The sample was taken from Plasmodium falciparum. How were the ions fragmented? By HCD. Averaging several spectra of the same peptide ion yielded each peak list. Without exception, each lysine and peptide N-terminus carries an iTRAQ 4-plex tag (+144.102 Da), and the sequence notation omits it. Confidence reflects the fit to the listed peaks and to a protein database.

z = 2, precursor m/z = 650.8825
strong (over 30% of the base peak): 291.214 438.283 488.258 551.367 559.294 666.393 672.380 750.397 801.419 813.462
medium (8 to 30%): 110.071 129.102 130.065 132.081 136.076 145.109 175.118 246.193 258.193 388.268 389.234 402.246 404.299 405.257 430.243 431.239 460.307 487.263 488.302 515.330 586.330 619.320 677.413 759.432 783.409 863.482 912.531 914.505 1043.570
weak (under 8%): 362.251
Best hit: LMVFDIFK
Confidence in the match: 0.99
Modifications: only the fixed ones
Formula: C58[13C]6H101N11[15N]2O13S
Backbone bonds with an ion: 7 of 7
Stretches of unproven order: none
Labelled peaks: 291.214 (y1); 438.283 (y2); 551.367 (y3); 666.393 (y4); 813.462 (y5); 912.531 (y6); 1043.570 (y7); 258.193 (b1); 389.234 (b2); 488.302 (b3); 750.397 (b5); 863.482 (b6); 460.307 (a3); 145.109 (tag ion)